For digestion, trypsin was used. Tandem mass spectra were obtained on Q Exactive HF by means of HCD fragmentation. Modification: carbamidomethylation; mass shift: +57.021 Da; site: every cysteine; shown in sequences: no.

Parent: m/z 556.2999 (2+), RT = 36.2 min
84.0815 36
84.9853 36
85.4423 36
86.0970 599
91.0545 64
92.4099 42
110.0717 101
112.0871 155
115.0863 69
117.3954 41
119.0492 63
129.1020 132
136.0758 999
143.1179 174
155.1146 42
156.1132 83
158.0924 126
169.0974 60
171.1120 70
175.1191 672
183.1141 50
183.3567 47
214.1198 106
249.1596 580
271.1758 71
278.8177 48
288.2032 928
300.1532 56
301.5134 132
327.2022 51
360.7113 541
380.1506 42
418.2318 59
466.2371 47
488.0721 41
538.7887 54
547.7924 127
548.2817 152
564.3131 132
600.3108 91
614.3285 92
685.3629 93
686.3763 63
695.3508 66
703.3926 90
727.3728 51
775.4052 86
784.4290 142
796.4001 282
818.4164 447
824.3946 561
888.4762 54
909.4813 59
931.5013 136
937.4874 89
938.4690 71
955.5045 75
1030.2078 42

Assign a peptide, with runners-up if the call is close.
YIDRFELR (confident, 99%)

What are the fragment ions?
86.0970 → imm(L/I)
112.0871 → imm(R-NH3)
136.0758 → imm(Y)
158.0924 → y1-NH3
175.1191 → y1
249.1596 → a2
271.1758 → y2-NH3
288.2032 → y2
360.7113 → y5^2+
548.2817 → b4
564.3131 → y4
695.3508 → b5
703.3926 → y5-NH3
796.4001 → a6
818.4164 → y6-NH3
824.3946 → b6
931.5013 → y7-NH3

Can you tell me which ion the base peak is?
Ion: imm(Y). m/z: 136.0758. Corresponds to the immonium ion of tyrosine.